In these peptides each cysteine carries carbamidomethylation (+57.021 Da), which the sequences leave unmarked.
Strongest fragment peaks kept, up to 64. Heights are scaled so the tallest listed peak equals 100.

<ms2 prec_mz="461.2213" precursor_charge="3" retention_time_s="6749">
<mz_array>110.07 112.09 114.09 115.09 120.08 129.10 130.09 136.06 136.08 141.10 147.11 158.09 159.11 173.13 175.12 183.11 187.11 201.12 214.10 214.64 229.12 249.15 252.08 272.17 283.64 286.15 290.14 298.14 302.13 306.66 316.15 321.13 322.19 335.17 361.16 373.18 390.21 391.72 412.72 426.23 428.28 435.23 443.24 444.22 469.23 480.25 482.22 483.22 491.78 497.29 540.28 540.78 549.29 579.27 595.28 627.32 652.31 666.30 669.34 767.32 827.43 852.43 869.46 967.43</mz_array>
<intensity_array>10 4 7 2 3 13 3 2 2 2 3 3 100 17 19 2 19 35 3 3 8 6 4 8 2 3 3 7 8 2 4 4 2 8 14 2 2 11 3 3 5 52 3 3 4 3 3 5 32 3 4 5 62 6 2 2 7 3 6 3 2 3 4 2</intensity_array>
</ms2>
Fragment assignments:
* 112.09 = imm. R-17
* 158.09 = y1-17
* 159.11 = a2
* 173.13 = int(IS-28)
* 175.12 = y1
* 183.11 = int(IS-18)
* 187.11 = b2
* 201.12 = int(IS)
* 214.64 = y3(2+)
* 229.12 = int(DI)
* 249.15 = y4-98(2+)
* 298.14 = y4(2+)
* 302.13 = b3
* 306.66 = y5-98(2+)
* 316.15 = int(DIS)
* 335.17 = y6-98(2+)
* 391.72 = y7-98(2+)
* 428.28 = y3
* 435.23 = y8-98(2+)
* 491.78 = y9-98(2+)
* 497.29 = y4-98
* 549.29 = y10-98(2+)
* 595.28 = y4
* 669.34 = y6-98
* 767.32 = y6
* 869.46 = y8-98
* 967.43 = y8
Assignment: SVDISLGDS[Phospho]PRR (prob. 0.99)
Calculated monoisotopic mass: 1380.6399 Da
Error: +1.6 ppm
Bond coverage: 7 of 11
Protein: Pleckstrin homology domain-containing family A member 7 (PLEKHA7, Q6IQ23)
Position in protein: 604-615
Neutral mass: 1380.642 Da

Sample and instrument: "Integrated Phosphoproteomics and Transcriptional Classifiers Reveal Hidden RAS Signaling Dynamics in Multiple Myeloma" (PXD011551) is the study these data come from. Material from Homo sapiens was analysed. Sample conditions: health: multiple myeloma; strain: MM.1S; extract: phosphopeptide enrichment (Fe3+-IMAC). Digestion of the proteins employed trypsin. Spectra were recorded on Q Exactive Plus using HCD fragmentation.